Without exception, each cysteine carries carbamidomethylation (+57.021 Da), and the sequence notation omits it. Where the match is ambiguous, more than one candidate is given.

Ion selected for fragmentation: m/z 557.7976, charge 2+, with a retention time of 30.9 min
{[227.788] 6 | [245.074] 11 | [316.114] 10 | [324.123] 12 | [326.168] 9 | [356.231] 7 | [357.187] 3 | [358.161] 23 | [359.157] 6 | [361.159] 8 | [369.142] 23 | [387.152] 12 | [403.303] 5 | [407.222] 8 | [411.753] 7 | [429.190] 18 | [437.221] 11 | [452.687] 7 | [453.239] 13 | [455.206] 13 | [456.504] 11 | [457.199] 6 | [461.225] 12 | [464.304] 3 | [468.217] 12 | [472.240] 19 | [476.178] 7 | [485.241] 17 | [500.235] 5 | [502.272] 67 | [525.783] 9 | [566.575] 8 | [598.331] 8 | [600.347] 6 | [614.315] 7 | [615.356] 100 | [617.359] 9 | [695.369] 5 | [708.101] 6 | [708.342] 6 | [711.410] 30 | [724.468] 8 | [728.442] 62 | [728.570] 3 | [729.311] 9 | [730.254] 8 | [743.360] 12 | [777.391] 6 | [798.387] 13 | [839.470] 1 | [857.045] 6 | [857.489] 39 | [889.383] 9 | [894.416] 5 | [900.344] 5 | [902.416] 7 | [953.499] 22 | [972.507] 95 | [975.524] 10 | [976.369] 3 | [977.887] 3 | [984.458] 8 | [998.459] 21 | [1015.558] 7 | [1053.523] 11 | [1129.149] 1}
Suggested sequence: AADELLQQAR (high)
Modified residues: none
Elemental formula: C46H79N15O17
Calculated monoisotopic mass: 1113.5778 Da
Precursor mass error: +2.5 ppm
Explained intensity: 55%
Bond coverage: 5 of 9
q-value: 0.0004
Order not fixed by the main ion series: Q7-R10
Marked peaks: 502.272 (y4); 615.356 (y5); 728.442 (y6); 857.489 (y7); 972.507 (y8); 387.152 (b4); 500.235 (b5); 357.187 (y3-17); 485.241 (y4-17); 598.331 (y5-17); 711.410 (y6-17); 839.470 (y7-18); 369.142 (b4-18); 359.157 (a4); 472.240 (a5); 316.114 (internal ADE); 358.161 (internal DEL)

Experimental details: The digesting enzyme was trypsin. Recorded on timsTOF Pro.